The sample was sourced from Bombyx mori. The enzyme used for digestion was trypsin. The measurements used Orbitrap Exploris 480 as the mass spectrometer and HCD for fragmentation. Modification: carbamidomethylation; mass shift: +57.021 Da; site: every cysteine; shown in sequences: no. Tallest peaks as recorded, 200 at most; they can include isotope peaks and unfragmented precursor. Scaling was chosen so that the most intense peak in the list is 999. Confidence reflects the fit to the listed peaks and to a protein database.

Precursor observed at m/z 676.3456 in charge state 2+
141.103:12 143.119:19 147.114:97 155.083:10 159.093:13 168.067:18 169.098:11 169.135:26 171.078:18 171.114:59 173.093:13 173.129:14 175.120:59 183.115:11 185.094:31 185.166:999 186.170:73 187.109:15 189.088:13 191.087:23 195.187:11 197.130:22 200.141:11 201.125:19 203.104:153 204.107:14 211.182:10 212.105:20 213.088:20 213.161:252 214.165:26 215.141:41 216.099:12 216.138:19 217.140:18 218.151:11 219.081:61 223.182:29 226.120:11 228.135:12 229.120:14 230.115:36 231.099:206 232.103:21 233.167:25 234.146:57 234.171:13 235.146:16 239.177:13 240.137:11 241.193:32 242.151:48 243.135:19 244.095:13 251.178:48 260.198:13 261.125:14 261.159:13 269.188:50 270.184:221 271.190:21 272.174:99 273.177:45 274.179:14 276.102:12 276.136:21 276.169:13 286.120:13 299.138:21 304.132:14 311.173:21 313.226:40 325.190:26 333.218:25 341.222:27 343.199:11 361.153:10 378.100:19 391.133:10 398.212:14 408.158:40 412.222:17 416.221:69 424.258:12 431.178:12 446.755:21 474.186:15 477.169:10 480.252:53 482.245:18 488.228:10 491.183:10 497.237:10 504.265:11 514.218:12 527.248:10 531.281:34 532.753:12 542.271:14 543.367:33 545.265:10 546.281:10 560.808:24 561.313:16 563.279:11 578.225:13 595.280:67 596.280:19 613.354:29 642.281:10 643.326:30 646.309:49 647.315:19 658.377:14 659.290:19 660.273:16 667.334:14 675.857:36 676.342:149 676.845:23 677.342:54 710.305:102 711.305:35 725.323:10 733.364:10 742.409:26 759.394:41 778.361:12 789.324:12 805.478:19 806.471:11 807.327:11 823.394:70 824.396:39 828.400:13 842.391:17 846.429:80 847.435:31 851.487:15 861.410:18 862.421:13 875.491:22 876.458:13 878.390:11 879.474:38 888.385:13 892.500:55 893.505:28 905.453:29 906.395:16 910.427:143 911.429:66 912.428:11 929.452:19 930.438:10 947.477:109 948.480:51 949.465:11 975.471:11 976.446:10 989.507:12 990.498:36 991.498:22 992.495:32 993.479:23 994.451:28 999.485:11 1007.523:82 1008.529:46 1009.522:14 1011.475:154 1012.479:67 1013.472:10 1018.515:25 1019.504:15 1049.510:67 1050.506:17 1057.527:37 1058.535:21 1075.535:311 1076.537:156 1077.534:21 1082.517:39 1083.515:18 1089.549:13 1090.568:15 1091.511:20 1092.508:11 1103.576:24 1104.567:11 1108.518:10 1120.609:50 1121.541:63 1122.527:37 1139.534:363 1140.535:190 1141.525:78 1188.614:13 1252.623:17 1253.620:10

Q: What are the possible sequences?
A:
  VIGATSLDDM[+15.9949]VSK	0.99

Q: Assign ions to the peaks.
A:
mz,ion
143.119,int. IG-CO
147.114,y1+
155.083,int. AT-H2O
169.098,int. VS-H2O
171.078,int. TS-H2O
171.114,int. IG
173.093,int. AT
173.129,int. SL-CO
183.115,int. SL-H2O
185.166,a2+
186.170,a2+ M+1
187.109,int. VS
189.088,int. TS
201.125,int. SL
212.105,int. GAT-H2O
213.161,b2+
214.165,b2+ M+1
216.138,y2-H2O+
229.120,int. LD
230.115,int. GAT
234.146,y2+
242.151,int. IGA
270.184,b3+
271.190,b3+ M+1
313.226,a4+
333.218,y3+
341.222,b4+
343.199,int. IGAT
378.100,int. DDM[+15.9949]
424.258,b5-H2O+
431.178,int. SLDD
477.169,int. DDM[+15.9949]V
480.252,y4+
491.183,int. LDDM[+15.9949]
497.237,y9-H2O++
531.281,y5-CH4SO+
532.753,y10-H2O++
595.280,y5+
596.280,y5+ M+1
646.309,y6-CH4SO+
647.315,y6-CH4SO+ M+1
710.305,y6+
711.305,y6+ M+1
759.394,y7-CH4SO+
823.394,y7+
824.396,y7+ M+1
846.429,y8-CH4SO+
847.435,y8-CH4SO+ M+1
910.427,y8+
911.429,y8+ M+1
912.428,y8+ M+2
947.477,y9-CH4SO+
948.480,y9-CH4SO+ M+1
994.451,y9-NH3+
1011.475,y9+
1012.479,y9+ M+1
1018.515,y10-CH4SO+
1075.535,y11-CH4SO+
1076.537,y11-CH4SO+ M+1
1077.534,y11-CH4SO+ M+2
1082.517,y10+
1083.515,y10+ M+1
1139.534,y11+
1140.535,y11+ M+1
1188.614,y12-CH4SO+
1252.623,y12+
1253.620,y12+ M+1

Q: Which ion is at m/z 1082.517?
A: Peak m/z 1082.517 -> y10+: the last 10 residues (ATSLDDMVSK), charge 1+.

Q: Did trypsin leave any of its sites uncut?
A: Missed cleavages: none.

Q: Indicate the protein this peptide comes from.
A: 6-phosphogluconate dehydrogenase, decarboxylating (733113, Q1HPX8), residues 54 to 66.